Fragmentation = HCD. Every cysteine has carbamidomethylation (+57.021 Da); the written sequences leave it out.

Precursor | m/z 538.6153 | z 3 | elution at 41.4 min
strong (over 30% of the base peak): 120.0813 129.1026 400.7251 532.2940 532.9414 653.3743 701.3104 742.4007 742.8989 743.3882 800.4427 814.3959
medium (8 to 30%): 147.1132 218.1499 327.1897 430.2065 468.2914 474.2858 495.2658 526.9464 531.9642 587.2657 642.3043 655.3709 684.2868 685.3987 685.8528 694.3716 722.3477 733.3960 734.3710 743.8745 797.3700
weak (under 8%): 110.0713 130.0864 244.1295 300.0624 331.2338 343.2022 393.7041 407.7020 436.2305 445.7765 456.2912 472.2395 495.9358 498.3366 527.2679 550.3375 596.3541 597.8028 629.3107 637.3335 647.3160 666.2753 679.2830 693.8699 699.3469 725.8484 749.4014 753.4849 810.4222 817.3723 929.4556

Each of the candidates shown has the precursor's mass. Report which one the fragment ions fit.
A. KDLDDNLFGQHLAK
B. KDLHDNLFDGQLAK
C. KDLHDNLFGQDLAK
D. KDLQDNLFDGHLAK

Option A. In terms of matched b and y ions, the counts are 19 for A, 8 for B, 8 for C and 9 for D.

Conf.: 0.99
Ions assigned: imm. H 110.0713, imm. F 120.0813, y1-H2O 129.1026, y1-NH3 130.0864, y1 147.1132, y2 218.1499, b2 244.1295, y6++ 327.1897, y3 331.2338, y7++ 400.7251, b7++ 407.7020, internal GQHL 436.2305, y4 468.2914, b4 472.2395, precursor-NH3+++ 532.9414, b5 587.2657, y5 596.3541, y11++ 629.3107, b11++ 642.3043, y6 653.3743, b6-NH3 684.2868, y12++ 685.8528, b6 701.3104, b13-NH3++ 725.8484, b13++ 734.3710, b7-NH3 797.3700, y7 800.4427, b7 814.3959